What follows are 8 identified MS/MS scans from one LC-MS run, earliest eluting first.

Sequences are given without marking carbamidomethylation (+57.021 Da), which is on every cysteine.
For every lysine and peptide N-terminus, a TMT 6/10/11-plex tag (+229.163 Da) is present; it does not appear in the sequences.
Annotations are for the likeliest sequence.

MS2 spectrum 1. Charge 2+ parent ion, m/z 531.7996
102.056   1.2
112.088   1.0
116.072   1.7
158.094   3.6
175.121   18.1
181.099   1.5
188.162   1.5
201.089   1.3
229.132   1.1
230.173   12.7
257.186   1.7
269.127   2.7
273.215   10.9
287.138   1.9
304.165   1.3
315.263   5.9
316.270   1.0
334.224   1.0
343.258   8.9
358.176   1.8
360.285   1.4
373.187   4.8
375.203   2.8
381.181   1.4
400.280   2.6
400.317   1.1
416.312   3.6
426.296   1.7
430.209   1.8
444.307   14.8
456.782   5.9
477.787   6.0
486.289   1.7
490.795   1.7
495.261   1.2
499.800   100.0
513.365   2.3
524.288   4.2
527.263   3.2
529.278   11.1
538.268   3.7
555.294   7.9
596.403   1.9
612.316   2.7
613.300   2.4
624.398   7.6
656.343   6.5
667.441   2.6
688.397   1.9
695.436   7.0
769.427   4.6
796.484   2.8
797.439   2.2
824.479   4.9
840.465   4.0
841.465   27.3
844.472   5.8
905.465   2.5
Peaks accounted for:
175.121  y1 +R
304.165  y2 +E
375.203  y3 +A
343.258  b1 +L
444.307  b2 +T
688.397  b4 +PM[Oxidation]
158.094  y1-NH3
287.138  y2-NH3
358.176  y3-NH3
555.294  y5-CH4SO
656.343  y6-CH4SO
426.296  b2-H2O
624.398  b4-CH4SO
695.436  b5-CH4SO
824.479  b6-CH4SO
315.263  a1
416.312  a2
513.365  a3
499.800  prec-CH4SO++
102.056  imm(E)
112.088  imm(R-NH3)
230.173  cleaved tag
Putative peptide: LTPM[Oxidation]AER (prob. 0.99)
Protein: Probable membrane transporter protein (Dhaf_3160, B8G1D0) | Order taken from the database: P3-M4

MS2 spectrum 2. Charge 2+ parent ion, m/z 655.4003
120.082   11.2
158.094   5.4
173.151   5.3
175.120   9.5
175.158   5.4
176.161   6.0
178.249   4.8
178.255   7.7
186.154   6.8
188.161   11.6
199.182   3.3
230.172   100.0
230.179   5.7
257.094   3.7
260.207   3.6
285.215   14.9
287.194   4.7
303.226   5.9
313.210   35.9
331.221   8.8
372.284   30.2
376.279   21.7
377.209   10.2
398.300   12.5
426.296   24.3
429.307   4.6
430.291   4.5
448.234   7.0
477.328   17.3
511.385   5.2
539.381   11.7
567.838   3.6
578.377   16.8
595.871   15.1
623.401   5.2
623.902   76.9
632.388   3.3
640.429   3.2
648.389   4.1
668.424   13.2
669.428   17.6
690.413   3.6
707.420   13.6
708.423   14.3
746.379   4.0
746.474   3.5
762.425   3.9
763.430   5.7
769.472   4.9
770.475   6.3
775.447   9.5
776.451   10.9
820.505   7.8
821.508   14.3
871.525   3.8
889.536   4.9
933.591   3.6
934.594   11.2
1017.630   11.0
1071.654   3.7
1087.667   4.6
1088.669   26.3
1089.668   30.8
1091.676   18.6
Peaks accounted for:
376.279  y1 +K
477.328  y2 +T
578.377  y3 +T
707.420  y4 +E
820.505  y5 +I
933.591  y6 +I
377.209  b1 +M[Oxidation]
426.296  b2-CH4SO
539.381  b3-CH4SO
668.424  b4-CH4SO
769.472  b5-CH4SO
623.401  prec-CH4SO++
230.172  cleaved tag
Putative peptide: M[Oxidation]IIETTK (prob. 0.90)
Protein: Radical SAM domain protein (Dhaf_2925, B8FYM5) | Order taken from the database: none

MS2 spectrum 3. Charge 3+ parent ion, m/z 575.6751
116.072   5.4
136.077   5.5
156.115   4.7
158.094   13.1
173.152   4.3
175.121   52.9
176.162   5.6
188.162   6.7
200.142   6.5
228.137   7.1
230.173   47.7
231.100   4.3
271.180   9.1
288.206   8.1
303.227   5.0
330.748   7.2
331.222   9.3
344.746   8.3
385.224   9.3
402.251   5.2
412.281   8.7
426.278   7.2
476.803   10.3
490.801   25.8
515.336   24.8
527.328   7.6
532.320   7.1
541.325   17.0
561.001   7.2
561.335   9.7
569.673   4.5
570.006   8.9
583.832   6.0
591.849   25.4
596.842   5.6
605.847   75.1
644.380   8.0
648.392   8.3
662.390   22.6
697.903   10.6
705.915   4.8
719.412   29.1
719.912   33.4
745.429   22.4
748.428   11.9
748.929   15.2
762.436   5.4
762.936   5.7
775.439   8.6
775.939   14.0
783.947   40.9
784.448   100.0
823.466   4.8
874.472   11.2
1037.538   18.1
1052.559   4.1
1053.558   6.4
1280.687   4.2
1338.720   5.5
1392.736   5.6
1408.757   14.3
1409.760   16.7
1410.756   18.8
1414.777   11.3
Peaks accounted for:
175.121  y1 +R
288.206  y2 +L
402.251  y3 +N
515.336  y4 +L
644.380  y5 +E
745.429  y6 +T
874.472  y7 +E
1037.538  y8 +Y
697.903  y9++ +K
331.222  b1 +T
344.746  b2++ +K
426.278  b3++ +Y
490.801  b4++ +E
541.325  b5++ +T
605.847  b6++ +E
662.390  b7++ +L
719.412  b8++ +N
158.094  y1-NH3
271.180  y2-NH3
385.224  y3-NH3
532.320  b5-H2O++
596.842  b6-H2O++
303.227  a1
569.673  prec-H2O+++
570.006  prec-NH3+++
200.142  int LN-CO
228.137  int LN
231.100  int ET
136.077  imm(Y)
230.173  cleaved tag
719.912  b8++ M+1
Putative peptide: TKYETELNLR (prob. 0.99)
Protein: Keratin, type I cytoskeletal 14 (KRT14, P02533) | Order taken from the database: none

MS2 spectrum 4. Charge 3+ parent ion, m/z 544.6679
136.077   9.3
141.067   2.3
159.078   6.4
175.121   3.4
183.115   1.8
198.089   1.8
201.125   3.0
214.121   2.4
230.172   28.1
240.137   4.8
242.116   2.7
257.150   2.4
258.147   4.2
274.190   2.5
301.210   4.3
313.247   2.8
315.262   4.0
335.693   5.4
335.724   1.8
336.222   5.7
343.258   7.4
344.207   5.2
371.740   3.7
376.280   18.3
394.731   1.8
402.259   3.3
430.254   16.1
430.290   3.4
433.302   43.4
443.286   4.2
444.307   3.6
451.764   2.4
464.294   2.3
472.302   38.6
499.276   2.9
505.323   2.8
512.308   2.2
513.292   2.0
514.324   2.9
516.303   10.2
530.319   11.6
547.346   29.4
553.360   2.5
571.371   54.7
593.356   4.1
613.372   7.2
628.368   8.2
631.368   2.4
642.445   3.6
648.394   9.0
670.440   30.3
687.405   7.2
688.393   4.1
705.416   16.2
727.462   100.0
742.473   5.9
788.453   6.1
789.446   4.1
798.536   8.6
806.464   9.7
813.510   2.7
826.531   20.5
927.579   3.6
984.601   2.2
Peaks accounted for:
376.280  y1 +K
433.302  y2 +G
547.346  y3 +N
648.394  y4 +T
705.416  y5 +G
806.464  y6 +T
343.258  b1 +L
472.302  b2 +E
571.371  b3 +V
670.440  b4 +V
727.462  b5 +G
826.531  b6 +V
927.579  b7 +T
984.601  b8 +G
530.319  y3-NH3
631.368  y4-NH3
687.405  y5-H2O
688.393  y5-NH3
344.207  y5-H2O++
788.453  y6-H2O
789.446  y6-NH3
394.731  y6-H2O++
553.360  b3-H2O
315.262  a1
444.307  a2
642.445  a4
798.536  a6
141.067  int TG-H2O
159.078  int TG
183.115  int VT-H2O
201.125  int VT
240.137  int GVT-H2O
258.147  int GVT
230.172  cleaved tag
Putative peptide: LEVVGVTGTNGK (prob. 0.99)
Protein: UDP-N-acetylmuramoyl-L-alanyl-D-glutamate--2,6-diaminopimelate ligase (murE, B8FT61) | Order taken from the database: none
Apparently also in the isolation window: VGGANYQVPIEVR [z=3] - y1 175.121, y2 274.190, b3 443.286, b4 514.324, y5 613.372, b5 628.368

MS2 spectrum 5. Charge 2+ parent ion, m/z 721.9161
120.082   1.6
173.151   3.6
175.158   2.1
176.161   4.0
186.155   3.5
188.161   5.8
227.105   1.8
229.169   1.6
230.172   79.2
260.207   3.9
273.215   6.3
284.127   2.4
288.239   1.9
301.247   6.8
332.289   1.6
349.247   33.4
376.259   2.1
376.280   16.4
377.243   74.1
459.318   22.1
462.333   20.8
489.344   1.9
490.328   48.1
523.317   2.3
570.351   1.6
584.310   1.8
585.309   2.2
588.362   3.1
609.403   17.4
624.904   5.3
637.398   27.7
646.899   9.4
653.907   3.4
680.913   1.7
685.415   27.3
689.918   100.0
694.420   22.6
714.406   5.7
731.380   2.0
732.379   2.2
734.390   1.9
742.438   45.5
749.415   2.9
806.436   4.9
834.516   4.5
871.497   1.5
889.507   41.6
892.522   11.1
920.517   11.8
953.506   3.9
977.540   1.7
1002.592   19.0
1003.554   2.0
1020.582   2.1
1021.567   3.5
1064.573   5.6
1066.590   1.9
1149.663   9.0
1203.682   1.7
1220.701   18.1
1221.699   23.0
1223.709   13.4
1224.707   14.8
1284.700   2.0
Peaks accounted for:
376.280  y1 +K
523.317  y2 +M[Oxidation]
749.415  y4 +PE
806.436  y5 +G
953.506  y6 +F
1066.590  y7 +I
377.243  b1 +F
490.328  b2 +I
637.398  b3 +F
694.420  b4 +G
920.517  b6 +PE
459.318  y2-CH4SO
588.362  y3-CH4SO
685.415  y4-CH4SO
742.438  y5-CH4SO
889.507  y6-CH4SO
1002.592  y7-CH4SO
1003.554  b7-CH4SO
349.247  a1
462.333  a2
609.403  a3
892.522  a6
689.918  prec-CH4SO++
284.127  int GPE
120.082  imm(F)
230.172  cleaved tag
Putative peptide: FIFGPEM[Oxidation]K (prob. 0.99)
Protein: Glutamine--scyllo-inositol transaminase (Dhaf_4493, B8FWJ6) | Order taken from the database: P5-E6

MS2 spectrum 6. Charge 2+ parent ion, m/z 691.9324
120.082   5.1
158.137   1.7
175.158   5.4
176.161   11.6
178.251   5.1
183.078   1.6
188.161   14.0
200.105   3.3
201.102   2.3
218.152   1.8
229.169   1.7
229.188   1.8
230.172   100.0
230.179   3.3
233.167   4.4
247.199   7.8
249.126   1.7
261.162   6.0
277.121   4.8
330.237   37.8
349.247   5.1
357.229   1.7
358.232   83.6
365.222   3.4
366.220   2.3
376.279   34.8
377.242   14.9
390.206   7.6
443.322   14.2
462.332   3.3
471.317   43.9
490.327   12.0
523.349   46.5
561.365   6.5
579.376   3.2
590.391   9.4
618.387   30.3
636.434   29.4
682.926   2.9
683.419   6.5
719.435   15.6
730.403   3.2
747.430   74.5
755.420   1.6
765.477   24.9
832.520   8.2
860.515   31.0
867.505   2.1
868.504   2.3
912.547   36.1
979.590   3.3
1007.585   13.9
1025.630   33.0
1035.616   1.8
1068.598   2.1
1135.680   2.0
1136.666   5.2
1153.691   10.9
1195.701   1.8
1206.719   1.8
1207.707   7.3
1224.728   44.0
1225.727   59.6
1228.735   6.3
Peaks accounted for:
376.279  y1 +K
523.349  y2 +F
636.434  y3 +I
765.477  y4 +E
912.547  y5 +F
1025.630  y6 +L
358.232  b1 +Q
471.317  b2 +L
618.387  b3 +F
747.430  b4 +E
860.515  b5 +I
1007.585  b6 +F
730.403  b4-NH3
330.237  a1
443.322  a2
590.391  a3
719.435  a4
832.520  a5
979.590  a6
682.926  prec-H2O++
683.419  prec-NH3++
233.167  int LF-CO
249.126  int FE-CO
261.162  int LF
277.121  int FE
390.206  int LFE
120.082  imm(F)
230.172  cleaved tag
Putative peptide: QLFEIFK (prob. 0.99)
Protein: Transcriptional regulator, Crp/Fnr family (Dhaf_2618, B8FVD5) | Order taken from the database: none

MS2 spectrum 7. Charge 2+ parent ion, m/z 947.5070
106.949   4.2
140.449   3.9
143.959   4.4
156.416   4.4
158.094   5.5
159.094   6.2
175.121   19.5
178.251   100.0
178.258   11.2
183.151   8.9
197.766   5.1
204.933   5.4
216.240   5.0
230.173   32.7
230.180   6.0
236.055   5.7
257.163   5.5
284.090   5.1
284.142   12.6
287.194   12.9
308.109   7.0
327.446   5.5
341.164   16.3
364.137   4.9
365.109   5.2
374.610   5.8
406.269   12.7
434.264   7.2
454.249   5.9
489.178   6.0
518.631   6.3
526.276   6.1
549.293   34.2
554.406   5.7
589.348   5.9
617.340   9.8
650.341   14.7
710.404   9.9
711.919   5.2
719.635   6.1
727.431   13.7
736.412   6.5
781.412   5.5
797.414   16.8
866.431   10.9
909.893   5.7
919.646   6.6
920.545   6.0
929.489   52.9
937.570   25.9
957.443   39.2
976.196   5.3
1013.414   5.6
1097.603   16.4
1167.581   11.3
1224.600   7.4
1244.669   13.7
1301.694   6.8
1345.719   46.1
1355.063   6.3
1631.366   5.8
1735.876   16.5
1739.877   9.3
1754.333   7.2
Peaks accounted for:
175.121  y1 +R
727.431  y6
937.570  y8 +PI
1097.603  y9 +C
1244.669  y10 +F
1345.719  y11 +T
287.194  b1 +G
434.264  b2 +F
549.293  b3 +D
650.341  b4 +T
797.414  b5 +F
957.443  b6 +C
1167.581  b8 +PI
1224.600  b9 +G
158.094  y1-NH3
257.163  y2-NH3
710.404  y6-NH3
920.545  y8-NH3
406.269  a2
284.142  int PW
308.109  int FC
341.164  int GPW
454.249  int IGPW
159.094  imm(W)
230.173  cleaved tag
Putative peptide: GFDTFCPIGPWIVR (prob. 0.99)
Protein: 5-carboxymethyl-2-hydroxymuconate Delta-isomerase (Dhaf_3056, B8G018) | Order taken from the database: P7-I8, P10-V13

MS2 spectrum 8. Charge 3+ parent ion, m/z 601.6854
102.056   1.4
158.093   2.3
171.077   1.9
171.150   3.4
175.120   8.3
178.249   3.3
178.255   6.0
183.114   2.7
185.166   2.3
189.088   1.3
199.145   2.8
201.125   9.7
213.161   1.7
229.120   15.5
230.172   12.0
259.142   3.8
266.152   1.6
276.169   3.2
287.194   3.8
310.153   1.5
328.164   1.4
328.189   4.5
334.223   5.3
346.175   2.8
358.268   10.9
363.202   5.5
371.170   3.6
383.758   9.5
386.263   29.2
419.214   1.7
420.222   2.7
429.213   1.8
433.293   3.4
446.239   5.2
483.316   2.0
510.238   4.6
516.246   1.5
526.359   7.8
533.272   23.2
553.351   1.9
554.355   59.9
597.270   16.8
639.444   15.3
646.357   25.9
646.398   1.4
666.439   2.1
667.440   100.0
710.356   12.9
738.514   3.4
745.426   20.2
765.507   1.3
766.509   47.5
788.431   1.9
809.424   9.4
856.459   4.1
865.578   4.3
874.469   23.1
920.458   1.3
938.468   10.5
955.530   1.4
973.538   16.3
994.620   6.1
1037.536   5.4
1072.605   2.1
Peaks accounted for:
175.120  y1 +R
276.169  y2 +T
363.202  y3 +S
510.238  y4 +M[Oxidation]
597.270  y5 +S
710.356  y6 +L
809.424  y7 +V
938.468  y8 +E
1037.536  y9 +V
287.194  b1 +G
386.263  b2 +V
483.316  b3 +P
554.355  b4 +A
667.440  b5 +L
766.509  b6 +V
865.578  b7 +V
994.620  b8 +E
158.093  y1-NH3
259.142  y2-NH3
346.175  y3-NH3
446.239  y4-CH4SO
533.272  y5-CH4SO
646.357  y6-CH4SO
745.426  y7-CH4SO
874.469  y8-CH4SO
920.458  y8-H2O
973.538  y9-CH4SO
1072.605  y10-CH4SO
358.268  a2
526.359  a4
639.444  a5
738.514  a6
171.077  int ST-H2O
171.150  int VV-CO
183.114  int LS-H2O
185.166  int LV-CO
189.088  int ST
199.145  int VV
201.125  int LS
213.161  int LV
229.120  int VE
328.189  int VVE
102.056  imm(E)
230.172  cleaved tag
Putative peptide: GVPALVVEVLSM[Oxidation]STR (prob. 0.99)
Protein: Prevent-host-death family protein (Dhaf_2156, B8FS52) | Order taken from the database: none

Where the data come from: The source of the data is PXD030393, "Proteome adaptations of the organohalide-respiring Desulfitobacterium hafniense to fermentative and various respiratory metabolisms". The sample was obtained from Desulfitobacterium hafniense DCB-2. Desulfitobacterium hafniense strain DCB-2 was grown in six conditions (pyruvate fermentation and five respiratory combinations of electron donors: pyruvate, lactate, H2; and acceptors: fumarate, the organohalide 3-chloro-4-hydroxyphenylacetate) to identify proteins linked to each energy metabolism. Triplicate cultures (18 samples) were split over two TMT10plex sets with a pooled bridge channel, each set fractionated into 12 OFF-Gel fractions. Sample conditions: strain: DCB-2; material: cells; extract: OFF-Gel peptide fraction; fraction: 07. Proteins were cut into peptides with trypsin. Recorded with HCD fragmentation (instrument: Orbitrap Fusion Lumos).